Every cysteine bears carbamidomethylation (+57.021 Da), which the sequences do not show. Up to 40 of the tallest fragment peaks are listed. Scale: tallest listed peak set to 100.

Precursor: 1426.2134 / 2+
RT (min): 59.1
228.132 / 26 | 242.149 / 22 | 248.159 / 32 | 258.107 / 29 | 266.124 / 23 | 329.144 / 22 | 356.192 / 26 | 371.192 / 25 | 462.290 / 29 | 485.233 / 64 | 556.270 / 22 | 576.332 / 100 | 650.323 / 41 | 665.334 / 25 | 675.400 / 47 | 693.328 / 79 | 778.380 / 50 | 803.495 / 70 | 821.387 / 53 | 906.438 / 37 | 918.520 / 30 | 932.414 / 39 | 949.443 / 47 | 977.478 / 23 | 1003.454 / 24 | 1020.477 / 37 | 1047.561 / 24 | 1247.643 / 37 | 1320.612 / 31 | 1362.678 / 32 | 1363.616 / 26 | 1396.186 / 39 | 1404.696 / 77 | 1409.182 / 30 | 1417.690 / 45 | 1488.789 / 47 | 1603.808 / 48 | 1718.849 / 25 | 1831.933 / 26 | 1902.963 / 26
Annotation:
y5 576.332
b6 693.328
y7 803.495
b4 485.233
b7 821.387
y14 1603.808
b8 949.443
y6 675.400
y13 1488.789
precursor-NH3^2 1417.690
b8-NH3 932.414
b9 1020.477
y11 1247.643
y2 248.159
y8 918.520
int QE 258.107
y4 462.290
b2 228.132
y16 1831.933
b12 1363.616
y17 1902.963
b3 356.192
int LQE 371.192
a6 665.334
y15 1718.849
y9 1047.561
b9-NH3 1003.454
int HQ 266.124
b5 556.270
int QEA 329.144
int LQ 242.149
Candidate: (+43.01)-ALQEAHQQALDDLQAEEDKVNTLTK - 99%
PTMs: carbamylation on the N-terminus; Molecular formula: C119H195N35O46; Theoretical neutral mass: 2850.3995 Da; Precursor mass error: +4.5 ppm; Bond coverage: 19 of 24; Protein: Myosin-7 (MYH7, P12883); Organism: Homo sapiens; Order not shown by the fragments: A1-L2, L13-Q14, A15-E16, T22-L23, T24-K25

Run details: Sample source (organism): Homo sapiens. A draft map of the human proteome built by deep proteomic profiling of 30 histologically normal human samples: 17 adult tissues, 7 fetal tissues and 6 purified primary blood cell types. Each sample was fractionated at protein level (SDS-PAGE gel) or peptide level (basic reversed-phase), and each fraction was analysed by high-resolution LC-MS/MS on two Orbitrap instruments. Conditions of this sample: clinical group: histologically normal; time: fetal; material: heart; extract: basic reversed-phase peptide fractionation; method: basic reversed-phase fractionation, LTQ Orbitrap Elite; fraction: 29. enzyme=trypsin. Ions fragmented via HCD.